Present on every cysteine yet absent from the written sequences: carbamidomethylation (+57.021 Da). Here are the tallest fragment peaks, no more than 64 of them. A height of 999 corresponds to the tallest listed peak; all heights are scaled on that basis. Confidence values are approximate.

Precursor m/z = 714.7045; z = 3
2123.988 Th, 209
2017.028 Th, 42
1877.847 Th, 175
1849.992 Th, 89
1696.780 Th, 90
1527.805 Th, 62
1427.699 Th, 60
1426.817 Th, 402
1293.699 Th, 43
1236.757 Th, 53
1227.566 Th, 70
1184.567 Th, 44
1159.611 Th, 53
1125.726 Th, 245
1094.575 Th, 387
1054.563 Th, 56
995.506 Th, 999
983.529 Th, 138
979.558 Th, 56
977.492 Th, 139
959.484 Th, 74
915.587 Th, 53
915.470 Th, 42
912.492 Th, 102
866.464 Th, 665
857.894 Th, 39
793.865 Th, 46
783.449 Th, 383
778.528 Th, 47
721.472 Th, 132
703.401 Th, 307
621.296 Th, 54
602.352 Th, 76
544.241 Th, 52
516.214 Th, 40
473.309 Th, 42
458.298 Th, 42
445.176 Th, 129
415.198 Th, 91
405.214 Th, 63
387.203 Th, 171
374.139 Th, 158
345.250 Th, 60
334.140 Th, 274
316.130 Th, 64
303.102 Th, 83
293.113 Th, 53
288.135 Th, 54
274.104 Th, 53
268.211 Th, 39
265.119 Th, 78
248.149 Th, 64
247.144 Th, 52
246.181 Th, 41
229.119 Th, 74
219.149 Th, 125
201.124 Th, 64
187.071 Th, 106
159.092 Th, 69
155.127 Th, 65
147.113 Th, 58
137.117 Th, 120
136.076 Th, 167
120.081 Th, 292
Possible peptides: {"YEWK(+8.01)PHGAWEEPSLGVLK(+8.01)": "75%"}
Precursor neutral mass: 2141.092 Da
Peaks accounted for: imm(Y) 136.076; y1-H2O 137.117; y1 155.127; imm(W) 159.092; a2 265.119; y2 268.211; b2 293.113; y7 721.472; y9 979.558; y12 1293.699; y14 1527.805; y16 1849.992

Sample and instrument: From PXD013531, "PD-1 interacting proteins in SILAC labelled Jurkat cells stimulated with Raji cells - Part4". Derived from Homo sapiens. Recorded for this sample: strain: Jurkat T cells with heavy-labelled Raji B cells; material: PD-1-OST affinity-purified complexes from cell lysate; extract: Strep-Tactin affinity purification. Digestion: trypsin. Instrument | Orbitrap Fusion Lumos. Multiply charged fragments may be listed at their singly charged m/z, since the data were charge-deconvoluted.